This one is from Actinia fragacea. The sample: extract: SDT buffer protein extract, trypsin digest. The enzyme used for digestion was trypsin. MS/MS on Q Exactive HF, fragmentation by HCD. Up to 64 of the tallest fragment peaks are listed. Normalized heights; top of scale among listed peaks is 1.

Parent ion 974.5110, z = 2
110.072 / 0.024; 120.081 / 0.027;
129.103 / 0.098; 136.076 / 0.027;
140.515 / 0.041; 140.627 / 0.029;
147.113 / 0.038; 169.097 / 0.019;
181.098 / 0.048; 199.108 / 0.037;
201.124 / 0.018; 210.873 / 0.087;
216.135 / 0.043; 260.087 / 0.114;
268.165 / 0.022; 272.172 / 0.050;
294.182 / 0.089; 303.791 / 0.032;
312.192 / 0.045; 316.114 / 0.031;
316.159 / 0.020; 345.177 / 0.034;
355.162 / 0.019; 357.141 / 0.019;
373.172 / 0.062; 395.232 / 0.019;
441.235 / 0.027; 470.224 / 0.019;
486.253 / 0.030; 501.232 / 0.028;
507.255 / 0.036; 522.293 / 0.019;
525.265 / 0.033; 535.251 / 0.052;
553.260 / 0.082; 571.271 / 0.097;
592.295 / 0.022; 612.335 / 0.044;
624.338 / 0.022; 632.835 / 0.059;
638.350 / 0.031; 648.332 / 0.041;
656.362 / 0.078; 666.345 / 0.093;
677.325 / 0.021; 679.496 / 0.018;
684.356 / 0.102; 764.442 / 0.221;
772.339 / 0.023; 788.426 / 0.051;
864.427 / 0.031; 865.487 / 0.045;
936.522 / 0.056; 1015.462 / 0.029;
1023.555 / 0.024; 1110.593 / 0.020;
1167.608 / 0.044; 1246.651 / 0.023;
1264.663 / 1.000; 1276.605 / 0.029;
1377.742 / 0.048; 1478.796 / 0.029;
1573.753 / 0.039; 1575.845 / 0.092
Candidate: SGDLPTLPGSSATPPGQLPR - 99%
Mods: none
Formula: C84H138N24O29
Calculated monoisotopic mass: 1947.0062 Da
Precursor error: +0.7 ppm
Protein match: Proteasome inhibitor PI31 subunit (LOC116297691, A0A6P8IAU1)
Protein positions: 233-252
Neutral mass: 1947.007 Da
Residues whose order the peaks leave open: S1-D3, P14-L18, P19-R20
What each peak is:
181.10  internal PT-H2O
199.11  internal PT
260.09  b3
268.17  internal LPG
272.17  y2
294.18  internal LPT-H2O
312.19  internal LPT
345.18  a4
355.16  b4-H2O
373.17  b4
470.22  b5
501.23  internal PGSSAT
553.26  b6-H2O
571.27  b6
632.84  y13(2+)
656.36  a7
666.35  b7-H2O
684.36  b7
764.44  y7
788.43  y16(2+)
865.49  y8
936.52  y9
1023.56  y10
1110.59  y11
1167.61  y12
1246.65  y13-H2O
1264.66  y13
1377.74  y14
1478.80  y15
1575.85  y16